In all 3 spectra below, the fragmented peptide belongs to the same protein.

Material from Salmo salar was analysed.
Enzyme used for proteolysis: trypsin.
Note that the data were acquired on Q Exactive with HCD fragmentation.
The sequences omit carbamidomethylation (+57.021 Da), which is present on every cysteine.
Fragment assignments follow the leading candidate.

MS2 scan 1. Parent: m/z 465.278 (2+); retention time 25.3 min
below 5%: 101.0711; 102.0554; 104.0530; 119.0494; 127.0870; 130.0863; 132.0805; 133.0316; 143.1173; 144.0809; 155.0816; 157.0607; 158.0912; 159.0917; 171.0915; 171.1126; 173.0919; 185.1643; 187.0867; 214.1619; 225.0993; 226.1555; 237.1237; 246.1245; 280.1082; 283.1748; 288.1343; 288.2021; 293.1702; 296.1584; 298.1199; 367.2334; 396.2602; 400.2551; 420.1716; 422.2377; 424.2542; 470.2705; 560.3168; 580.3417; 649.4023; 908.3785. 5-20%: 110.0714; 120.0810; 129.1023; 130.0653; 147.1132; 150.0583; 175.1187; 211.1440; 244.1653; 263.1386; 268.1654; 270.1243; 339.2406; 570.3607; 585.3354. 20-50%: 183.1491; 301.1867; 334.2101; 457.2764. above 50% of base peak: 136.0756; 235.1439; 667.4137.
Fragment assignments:
y1 +K 147.1132
y2 +P 244.1653
y3 +G 301.1867
y4 +V 400.2551
y5 +G 457.2764
y6 +I 570.3607
y7 +P 667.4137
y7^2 334.2101
b2 +VY 263.1386
y1-18 129.1023
y1-17 130.0863
y2-18 226.1555
y3-18 283.1748
a2 235.1439
internal-GP-28 127.0870
internal-IG-28 143.1173
internal-GP 155.0816
internal-IG 171.1126
internal-PI-28 183.1491
internal-PI 211.1440
internal-PIG 268.1654
internal-PIGV 367.2334
internal-PIGVG 424.2542
Imm-Y 136.0756
Sequences that fit: {"VYPIGVGPK": "99%"}

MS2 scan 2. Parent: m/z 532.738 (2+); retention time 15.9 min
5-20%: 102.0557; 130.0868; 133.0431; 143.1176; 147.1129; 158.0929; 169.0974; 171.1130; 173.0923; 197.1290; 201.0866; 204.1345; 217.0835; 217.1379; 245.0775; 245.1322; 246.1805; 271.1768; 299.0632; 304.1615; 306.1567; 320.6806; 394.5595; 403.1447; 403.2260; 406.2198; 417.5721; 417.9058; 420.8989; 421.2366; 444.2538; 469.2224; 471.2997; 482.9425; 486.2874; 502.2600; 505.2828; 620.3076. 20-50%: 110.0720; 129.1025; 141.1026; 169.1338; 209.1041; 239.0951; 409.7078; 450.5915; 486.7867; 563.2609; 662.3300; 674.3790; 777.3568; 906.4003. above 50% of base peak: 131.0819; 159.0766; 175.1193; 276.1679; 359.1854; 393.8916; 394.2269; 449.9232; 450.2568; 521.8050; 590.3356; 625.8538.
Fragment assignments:
y1 +R 175.1193
y2 +E 304.1615
y3 +V 403.2260
y4 +C 563.2609
y5 +V 662.3300
y6 +D 777.3568
y7 +E 906.4003
b2 +SA 159.0766
b4 +ED 403.1447
y1-17 158.0929
a2 131.0819
Imm-E 102.0557
Imm-C(cam) 133.0431
Sequences that fit: {"SAEDVCVER": "99%"}

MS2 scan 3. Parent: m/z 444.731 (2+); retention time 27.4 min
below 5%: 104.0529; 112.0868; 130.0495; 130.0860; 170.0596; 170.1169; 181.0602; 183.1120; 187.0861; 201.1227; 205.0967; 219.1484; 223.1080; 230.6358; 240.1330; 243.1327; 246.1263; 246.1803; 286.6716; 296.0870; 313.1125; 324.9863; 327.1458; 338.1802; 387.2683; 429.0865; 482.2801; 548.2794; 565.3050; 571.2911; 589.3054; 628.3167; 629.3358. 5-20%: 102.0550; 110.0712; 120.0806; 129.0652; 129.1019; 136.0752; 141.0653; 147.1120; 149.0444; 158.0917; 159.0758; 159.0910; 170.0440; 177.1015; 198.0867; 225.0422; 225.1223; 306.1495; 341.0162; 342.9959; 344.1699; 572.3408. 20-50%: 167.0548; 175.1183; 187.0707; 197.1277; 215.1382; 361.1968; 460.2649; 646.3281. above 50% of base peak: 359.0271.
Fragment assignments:
y1 +R 175.1183
y2 +W 361.1968
y3 +V 460.2649
y4 +E 589.3054
y5 +G 646.3281
b2 +EL 243.1327
y1-17 158.0917
y2-17 344.1699
y4-18 571.2911
y5-18 628.3167
b2-18 225.1223
a1 102.0550
a2 215.1382
Imm-R-17 112.0868
Imm-W 159.0910
Sequences that fit: {"ELGEVWR": "99%"}

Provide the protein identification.
von Willebrand factor (vwf, A0ABM3CDC4).